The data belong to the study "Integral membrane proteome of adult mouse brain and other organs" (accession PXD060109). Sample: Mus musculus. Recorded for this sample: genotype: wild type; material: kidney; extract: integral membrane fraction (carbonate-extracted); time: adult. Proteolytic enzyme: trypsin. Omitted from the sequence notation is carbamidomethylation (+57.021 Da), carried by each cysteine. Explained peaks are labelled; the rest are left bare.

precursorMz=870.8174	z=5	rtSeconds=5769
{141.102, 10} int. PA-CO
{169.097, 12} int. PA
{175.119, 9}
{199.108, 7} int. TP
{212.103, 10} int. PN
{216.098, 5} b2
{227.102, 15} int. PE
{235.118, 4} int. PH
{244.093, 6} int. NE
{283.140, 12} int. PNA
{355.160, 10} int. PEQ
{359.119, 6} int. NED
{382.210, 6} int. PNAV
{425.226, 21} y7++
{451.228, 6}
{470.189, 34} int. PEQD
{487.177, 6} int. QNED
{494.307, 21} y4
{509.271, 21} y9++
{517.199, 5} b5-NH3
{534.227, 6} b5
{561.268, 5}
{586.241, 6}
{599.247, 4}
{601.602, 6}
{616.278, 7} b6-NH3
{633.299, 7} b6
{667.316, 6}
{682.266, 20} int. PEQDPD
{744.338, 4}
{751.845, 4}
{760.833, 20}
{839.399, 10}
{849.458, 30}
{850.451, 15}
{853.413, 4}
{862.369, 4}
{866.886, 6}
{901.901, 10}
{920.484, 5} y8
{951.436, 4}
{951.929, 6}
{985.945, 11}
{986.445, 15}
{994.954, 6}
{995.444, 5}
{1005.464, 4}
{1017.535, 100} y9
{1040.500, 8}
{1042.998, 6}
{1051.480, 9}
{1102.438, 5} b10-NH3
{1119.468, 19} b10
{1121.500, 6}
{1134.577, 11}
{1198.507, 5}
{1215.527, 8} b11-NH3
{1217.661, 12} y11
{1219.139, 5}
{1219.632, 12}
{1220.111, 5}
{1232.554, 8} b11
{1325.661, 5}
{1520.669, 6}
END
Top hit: TNNGFVQNEDIPEQDPDPGSRDTPQPNAVSIPAPEEPHLK (prob. 90%)
Chemical formula: C186H285N53O68; Theoretical neutral mass: 4349.0473 Da; Mass error: +0.8 ppm; Bonds covered: 10 of 39; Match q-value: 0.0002; Order not fixed by the main ion series: T1-N2, N3-F5, Q7-D10, P12-V29, S30-I31, P34-E36, P37-K40